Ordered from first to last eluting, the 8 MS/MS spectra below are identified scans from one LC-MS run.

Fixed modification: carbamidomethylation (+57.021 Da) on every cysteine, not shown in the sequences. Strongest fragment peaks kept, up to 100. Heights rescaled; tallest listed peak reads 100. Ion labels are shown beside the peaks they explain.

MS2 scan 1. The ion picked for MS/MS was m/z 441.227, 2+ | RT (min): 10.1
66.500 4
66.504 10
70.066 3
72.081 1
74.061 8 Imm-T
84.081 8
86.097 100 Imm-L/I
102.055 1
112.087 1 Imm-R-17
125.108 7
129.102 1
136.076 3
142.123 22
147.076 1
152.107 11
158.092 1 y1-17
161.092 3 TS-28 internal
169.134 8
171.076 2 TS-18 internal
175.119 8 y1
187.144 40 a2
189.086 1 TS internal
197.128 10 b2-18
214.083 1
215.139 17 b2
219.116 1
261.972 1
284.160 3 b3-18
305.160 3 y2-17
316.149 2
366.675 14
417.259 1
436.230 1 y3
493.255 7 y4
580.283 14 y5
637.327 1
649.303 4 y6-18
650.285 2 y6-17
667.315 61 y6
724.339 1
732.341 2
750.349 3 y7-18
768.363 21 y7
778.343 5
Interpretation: LTSSGNFR
ID confidence: 99%

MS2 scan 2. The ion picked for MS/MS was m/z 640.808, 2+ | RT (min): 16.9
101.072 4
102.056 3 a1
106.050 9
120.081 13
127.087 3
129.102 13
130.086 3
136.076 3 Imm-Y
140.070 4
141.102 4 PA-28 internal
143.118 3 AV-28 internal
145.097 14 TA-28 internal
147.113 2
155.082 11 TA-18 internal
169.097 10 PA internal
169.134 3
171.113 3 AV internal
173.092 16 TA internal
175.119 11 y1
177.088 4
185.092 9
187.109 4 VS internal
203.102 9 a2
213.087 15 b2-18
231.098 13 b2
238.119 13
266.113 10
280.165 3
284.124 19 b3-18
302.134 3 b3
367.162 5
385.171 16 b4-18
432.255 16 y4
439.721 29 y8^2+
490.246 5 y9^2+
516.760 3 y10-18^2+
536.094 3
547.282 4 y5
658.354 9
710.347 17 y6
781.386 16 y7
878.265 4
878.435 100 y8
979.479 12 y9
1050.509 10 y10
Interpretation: ETATPAYDAVSR
ID confidence: 99%

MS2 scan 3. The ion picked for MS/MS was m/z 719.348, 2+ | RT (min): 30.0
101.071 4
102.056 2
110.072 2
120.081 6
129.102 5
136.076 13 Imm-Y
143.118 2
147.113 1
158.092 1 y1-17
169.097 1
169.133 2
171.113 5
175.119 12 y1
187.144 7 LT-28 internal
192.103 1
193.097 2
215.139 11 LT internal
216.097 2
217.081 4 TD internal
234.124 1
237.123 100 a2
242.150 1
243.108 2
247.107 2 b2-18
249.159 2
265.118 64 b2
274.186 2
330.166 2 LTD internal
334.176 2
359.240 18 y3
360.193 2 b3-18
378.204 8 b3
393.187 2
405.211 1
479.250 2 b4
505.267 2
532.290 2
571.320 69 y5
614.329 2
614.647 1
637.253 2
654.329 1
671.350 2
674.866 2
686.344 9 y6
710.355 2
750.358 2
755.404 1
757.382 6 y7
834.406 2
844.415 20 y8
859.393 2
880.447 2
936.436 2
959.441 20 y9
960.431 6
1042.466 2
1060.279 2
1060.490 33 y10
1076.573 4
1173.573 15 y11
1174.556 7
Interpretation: TYLTDSADPDALR
ID confidence: 99%

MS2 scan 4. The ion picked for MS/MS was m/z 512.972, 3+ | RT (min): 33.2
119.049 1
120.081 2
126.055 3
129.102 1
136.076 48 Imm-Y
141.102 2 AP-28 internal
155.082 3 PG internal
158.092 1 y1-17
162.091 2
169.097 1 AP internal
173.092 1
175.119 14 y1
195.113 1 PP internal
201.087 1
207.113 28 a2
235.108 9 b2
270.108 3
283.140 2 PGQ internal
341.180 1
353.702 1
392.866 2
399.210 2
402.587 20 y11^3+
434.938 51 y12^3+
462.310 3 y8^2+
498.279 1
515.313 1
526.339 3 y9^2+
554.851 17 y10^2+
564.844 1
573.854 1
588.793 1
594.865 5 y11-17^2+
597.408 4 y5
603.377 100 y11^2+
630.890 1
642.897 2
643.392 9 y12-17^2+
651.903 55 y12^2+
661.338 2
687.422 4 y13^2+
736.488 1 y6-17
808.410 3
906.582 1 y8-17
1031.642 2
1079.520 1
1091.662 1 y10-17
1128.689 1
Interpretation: YAPPGQAVRPLLVR
ID confidence: 99%
Probable co-eluting peptide: EAYPGDVFYVHSR, charge 3, m/z 513.91; its peaks: 201.087: b2; 399.210: y3; 498.279: y4; 661.338: y5; 808.410: y6; 1079.520: y9

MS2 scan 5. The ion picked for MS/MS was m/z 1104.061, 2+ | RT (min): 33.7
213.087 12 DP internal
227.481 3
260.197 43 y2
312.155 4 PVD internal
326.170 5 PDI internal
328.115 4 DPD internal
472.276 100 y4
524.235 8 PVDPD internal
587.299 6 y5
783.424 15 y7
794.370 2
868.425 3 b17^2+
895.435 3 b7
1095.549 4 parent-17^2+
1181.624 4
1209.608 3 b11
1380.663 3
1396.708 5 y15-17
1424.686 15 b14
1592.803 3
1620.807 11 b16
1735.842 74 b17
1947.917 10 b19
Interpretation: NVNRFYTGGTVGGTPVDPDIK
ID confidence: 90%

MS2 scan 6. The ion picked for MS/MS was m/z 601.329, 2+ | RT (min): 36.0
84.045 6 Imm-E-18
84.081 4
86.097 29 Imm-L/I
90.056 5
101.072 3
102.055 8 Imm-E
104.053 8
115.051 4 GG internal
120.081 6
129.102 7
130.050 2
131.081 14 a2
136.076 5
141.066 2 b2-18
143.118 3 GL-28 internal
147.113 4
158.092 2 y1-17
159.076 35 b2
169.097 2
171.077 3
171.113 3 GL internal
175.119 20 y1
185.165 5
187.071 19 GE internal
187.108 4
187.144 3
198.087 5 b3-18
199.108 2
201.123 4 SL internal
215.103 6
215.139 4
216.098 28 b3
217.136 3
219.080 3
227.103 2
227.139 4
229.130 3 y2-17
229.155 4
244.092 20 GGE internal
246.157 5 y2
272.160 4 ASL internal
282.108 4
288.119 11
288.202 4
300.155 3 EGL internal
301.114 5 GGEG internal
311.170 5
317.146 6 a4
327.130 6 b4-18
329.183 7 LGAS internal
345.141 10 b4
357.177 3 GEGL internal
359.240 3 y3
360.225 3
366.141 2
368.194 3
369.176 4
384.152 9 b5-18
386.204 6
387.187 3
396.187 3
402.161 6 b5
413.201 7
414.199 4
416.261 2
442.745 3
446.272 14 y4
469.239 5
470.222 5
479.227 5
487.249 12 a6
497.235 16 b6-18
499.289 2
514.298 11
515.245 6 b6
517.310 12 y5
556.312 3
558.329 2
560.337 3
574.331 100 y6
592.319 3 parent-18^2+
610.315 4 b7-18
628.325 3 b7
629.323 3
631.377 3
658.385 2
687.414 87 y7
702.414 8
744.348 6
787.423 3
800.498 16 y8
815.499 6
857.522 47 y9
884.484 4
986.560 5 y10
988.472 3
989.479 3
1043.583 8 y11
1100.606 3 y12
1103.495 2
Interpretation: TGGEGLLGASLAR
ID confidence: 99%
Probable co-eluting peptide: SAEVLAASLNVK, charge 2, m/z 601.34; its peaks: 147.113: y1; 288.119: b3; 360.225: y3; 387.187: b4; 560.337: y5; 631.377: y6; 702.414: y7; 815.499: y8

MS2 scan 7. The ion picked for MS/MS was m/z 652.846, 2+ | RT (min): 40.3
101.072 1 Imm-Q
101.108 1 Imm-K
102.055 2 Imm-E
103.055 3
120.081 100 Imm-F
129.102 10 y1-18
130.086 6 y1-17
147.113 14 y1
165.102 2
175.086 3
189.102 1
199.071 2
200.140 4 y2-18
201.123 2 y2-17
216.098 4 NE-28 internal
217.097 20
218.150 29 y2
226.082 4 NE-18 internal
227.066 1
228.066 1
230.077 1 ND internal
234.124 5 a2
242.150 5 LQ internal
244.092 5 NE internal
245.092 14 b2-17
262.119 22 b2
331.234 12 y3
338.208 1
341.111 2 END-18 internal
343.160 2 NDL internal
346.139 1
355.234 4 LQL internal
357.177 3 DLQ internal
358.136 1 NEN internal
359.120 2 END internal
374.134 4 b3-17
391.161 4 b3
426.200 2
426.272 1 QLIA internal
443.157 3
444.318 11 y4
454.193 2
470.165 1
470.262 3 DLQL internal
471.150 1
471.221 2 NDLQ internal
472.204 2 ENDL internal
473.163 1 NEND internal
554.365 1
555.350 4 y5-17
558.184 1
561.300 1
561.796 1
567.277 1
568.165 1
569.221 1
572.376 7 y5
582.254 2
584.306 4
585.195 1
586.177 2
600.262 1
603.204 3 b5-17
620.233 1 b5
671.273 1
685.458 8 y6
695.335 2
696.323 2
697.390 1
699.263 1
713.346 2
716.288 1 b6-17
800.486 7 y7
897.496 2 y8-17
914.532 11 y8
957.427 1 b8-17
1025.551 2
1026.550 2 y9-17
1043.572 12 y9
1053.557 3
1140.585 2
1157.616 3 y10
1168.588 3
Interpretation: FNENDLQLIAK
ID confidence: 99%

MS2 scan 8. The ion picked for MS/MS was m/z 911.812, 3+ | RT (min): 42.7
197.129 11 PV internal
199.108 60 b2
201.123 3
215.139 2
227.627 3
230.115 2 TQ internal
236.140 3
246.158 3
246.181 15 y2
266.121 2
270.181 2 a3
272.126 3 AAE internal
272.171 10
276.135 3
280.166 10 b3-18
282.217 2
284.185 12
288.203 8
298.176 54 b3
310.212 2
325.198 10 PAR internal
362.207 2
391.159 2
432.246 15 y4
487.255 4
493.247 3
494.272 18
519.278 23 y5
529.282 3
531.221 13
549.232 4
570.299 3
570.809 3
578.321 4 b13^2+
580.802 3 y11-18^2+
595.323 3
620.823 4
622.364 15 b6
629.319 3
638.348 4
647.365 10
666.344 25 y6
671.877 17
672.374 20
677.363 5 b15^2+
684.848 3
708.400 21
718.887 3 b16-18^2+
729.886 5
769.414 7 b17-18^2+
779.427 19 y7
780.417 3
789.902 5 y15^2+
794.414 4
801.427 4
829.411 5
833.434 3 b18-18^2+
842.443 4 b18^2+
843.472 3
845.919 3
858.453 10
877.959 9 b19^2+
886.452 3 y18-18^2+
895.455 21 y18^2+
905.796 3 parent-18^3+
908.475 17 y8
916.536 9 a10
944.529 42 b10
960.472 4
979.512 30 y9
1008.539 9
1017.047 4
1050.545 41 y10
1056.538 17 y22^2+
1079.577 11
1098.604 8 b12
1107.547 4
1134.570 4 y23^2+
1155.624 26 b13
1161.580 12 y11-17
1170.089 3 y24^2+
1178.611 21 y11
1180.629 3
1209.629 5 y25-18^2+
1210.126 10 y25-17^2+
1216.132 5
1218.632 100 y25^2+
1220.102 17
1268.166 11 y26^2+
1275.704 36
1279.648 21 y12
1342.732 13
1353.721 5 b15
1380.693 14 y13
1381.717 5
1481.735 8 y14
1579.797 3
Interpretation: TPVPARPPGAPGGPTTTQAAELFSGEVK
ID confidence: 99%

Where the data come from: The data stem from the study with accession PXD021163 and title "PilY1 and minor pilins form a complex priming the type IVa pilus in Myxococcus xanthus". Source organism: Myxococcus xanthus DK 1622. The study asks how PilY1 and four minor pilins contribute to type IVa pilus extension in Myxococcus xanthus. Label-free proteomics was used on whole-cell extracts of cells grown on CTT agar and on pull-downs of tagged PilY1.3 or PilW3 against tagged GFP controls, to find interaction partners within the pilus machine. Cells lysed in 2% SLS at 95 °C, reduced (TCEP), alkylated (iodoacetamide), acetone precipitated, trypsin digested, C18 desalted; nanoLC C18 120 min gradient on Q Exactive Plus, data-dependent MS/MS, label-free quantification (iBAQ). Recorded for this sample: strain: DK1622 derivative. Protease used: trypsin.